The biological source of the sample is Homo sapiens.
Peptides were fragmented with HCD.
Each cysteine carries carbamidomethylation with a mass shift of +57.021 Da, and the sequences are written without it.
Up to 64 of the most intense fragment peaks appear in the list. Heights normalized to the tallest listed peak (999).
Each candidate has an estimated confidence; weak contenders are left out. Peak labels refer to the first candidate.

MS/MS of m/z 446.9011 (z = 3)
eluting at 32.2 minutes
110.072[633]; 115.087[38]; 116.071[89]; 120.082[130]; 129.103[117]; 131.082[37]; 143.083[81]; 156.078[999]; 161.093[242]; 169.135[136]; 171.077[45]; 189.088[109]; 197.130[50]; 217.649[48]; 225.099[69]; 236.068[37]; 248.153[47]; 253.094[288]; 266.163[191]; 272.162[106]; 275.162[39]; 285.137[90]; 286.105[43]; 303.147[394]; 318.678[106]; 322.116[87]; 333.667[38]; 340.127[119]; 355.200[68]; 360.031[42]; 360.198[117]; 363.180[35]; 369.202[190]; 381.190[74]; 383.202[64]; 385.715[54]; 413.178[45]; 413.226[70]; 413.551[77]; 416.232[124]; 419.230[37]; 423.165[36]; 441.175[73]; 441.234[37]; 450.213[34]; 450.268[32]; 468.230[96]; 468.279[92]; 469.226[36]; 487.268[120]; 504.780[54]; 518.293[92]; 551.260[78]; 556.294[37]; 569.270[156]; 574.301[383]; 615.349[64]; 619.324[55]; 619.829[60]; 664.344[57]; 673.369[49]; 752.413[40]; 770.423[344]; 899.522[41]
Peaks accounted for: 156.078 y1 +H; 303.147 y2 +F; 416.232 y3 +L; 487.268 y4 +A; 574.301 y5 +S; 673.369 y6 +V; 770.423 y7 +P; 385.715 y7^2+; 518.293 y9^2+ +HK; 619.324 y11^2+ +SD; 189.088 b2 +TS; 441.175 b4 +DH; 569.270 b5 +K; 285.137 b5^2+; 333.667 b6^2+ +P; 383.202 b7^2+ +V; 556.294 y5-18; 752.413 y7-18; 171.077 b2-18; 286.105 b3-18; 423.165 b4-18; 551.260 b5-18; 161.093 a2; 413.178 a4; 169.135 int PV-28; 197.130 int PV; 225.099 int DH-28; 253.094 int DH; 266.163 int HK; 272.162 int SAL; 322.116 int SDH-18; 340.127 int SDH; 355.200 int PVSA; 381.190 int DHK; 419.230 int SALF; 615.349 int PVSALF; 110.072 imm(H); 120.082 imm(F); 619.829 y11^2+ M+1
Putative peptide: TSDHKPVSALFH
Probability: 0.99
Modified residues: none | Elemental formula: C60H91N17O18 | Calculated mass: 1337.6728 Da | Mass error: +6.5 ppm | Intensity explained: 78% | Bond coverage: 11 of 11 | Source protein: Inositol polyphosphate 5-phosphatase OCRL (OCRL, Q01968) | Location: 521-532 | Species: Homo sapiens | Stretches of unproven order: none